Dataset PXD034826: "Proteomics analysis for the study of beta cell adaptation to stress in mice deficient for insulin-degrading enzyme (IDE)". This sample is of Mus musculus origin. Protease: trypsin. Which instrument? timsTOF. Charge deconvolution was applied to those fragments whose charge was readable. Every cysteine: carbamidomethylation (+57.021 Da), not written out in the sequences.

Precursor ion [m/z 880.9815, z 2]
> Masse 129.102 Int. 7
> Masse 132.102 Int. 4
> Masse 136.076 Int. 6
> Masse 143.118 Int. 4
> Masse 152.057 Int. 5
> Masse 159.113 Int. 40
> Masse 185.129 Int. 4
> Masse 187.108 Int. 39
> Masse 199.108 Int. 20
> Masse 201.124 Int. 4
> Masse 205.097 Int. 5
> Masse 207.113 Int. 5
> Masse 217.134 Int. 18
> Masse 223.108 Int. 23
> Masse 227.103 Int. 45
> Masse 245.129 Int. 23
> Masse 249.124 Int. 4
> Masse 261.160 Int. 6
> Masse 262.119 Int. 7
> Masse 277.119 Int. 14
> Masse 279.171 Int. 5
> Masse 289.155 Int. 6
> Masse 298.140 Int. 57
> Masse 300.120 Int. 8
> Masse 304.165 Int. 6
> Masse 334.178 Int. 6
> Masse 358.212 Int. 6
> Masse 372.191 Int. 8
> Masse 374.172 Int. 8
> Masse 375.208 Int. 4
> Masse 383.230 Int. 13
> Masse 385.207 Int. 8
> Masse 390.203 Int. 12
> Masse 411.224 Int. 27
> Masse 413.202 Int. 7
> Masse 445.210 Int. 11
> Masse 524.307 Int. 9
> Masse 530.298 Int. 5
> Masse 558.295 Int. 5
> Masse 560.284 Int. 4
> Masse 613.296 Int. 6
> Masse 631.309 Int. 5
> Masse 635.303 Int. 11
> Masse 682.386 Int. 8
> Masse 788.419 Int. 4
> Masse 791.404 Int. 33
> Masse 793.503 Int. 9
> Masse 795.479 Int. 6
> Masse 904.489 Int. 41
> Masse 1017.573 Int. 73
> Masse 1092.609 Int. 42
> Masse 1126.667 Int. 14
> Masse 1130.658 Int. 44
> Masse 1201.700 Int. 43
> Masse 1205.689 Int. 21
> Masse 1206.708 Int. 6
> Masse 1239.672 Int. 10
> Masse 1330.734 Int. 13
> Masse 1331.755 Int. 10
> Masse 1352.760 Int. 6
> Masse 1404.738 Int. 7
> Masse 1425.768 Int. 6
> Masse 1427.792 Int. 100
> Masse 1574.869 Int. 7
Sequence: SVFPEAIIIRPSDIFG
Posterior probability: 99%
Other contenders: none
Molecular formula: C83H129N19O23
Error: -1.4 ppm
Explained intensity: 74%
Backbone bonds with an ion: 11 of 15
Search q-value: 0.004
Protein: NADH dehydrogenase [ubiquinone] 1 alpha subcomplex subunit 9, mitochondrial (Ndufa9, Q9DC69)
Measured neutral mass: 1759.948 Da
Specificity: one end was not made by the enzyme
Residues the ladder does not order: S1-V2, P11-D13, F15-G16
Annotation:
> Masse 129.102 Int. 7 "?"
> Masse 132.102 Int. 4 "?"
> Masse 136.076 Int. 6 "?"
> Masse 143.118 Int. 4 "?"
> Masse 152.057 Int. 5 "?"
> Masse 159.113 Int. 40 "a2"
> Masse 185.129 Int. 4 "int. AI"
> Masse 187.108 Int. 39 "b2"
> Masse 199.108 Int. 20 "int. PE-CO"
> Masse 201.124 Int. 4 "?"
> Masse 205.097 Int. 5 "y2-H2O"
> Masse 207.113 Int. 5 "?"
> Masse 217.134 Int. 18 "int. FP-CO"
> Masse 223.108 Int. 23 "y2"
> Masse 227.103 Int. 45 "int. PE"
> Masse 245.129 Int. 23 "int. FP"
> Masse 249.124 Int. 4 "?"
> Masse 261.160 Int. 6 "int. IF"
> Masse 262.119 Int. 7 "?"
> Masse 277.119 Int. 14 "?"
> Masse 279.171 Int. 5 "?"
> Masse 289.155 Int. 6 "?"
> Masse 298.140 Int. 57 "int. PEA"
> Masse 300.120 Int. 8 "int. PSD"
> Masse 304.165 Int. 6 "?"
> Masse 334.178 Int. 6 "b3"
> Masse 358.212 Int. 6 "?"
> Masse 372.191 Int. 8 "?"
> Masse 374.172 Int. 8 "int. FPE"
> Masse 375.208 Int. 4 "?"
> Masse 383.230 Int. 13 "?"
> Masse 385.207 Int. 8 "?"
> Masse 390.203 Int. 12 "?"
> Masse 411.224 Int. 27 "int. PEAI"
> Masse 413.202 Int. 7 "int. PSDI"
> Masse 445.210 Int. 11 "int. FPEA"
> Masse 524.307 Int. 9 "int. PEAII"
> Masse 530.298 Int. 5 "?"
> Masse 558.295 Int. 5 "?"
> Masse 560.284 Int. 4 "?"
> Masse 613.296 Int. 6 "b6-H2O"
> Masse 631.309 Int. 5 "b6"
> Masse 635.303 Int. 11 "y6"
> Masse 682.386 Int. 8 "?"
> Masse 788.419 Int. 4 "?"
> Masse 791.404 Int. 33 "y7"
> Masse 793.503 Int. 9 "?"
> Masse 795.479 Int. 6 "?"
> Masse 904.489 Int. 41 "y8"
> Masse 1017.573 Int. 73 "y9"
> Masse 1092.609 Int. 42 "?"
> Masse 1126.667 Int. 14 "b10"
> Masse 1130.658 Int. 44 "y10"
> Masse 1201.700 Int. 43 "y11"
> Masse 1205.689 Int. 21 "?"
> Masse 1206.708 Int. 6 "?"
> Masse 1239.672 Int. 10 "?"
> Masse 1330.734 Int. 13 "y12"
> Masse 1331.755 Int. 10 "?"
> Masse 1352.760 Int. 6 "?"
> Masse 1404.738 Int. 7 "?"
> Masse 1425.768 Int. 6 "b13"
> Masse 1427.792 Int. 100 "y13"
> Masse 1574.869 Int. 7 "y14"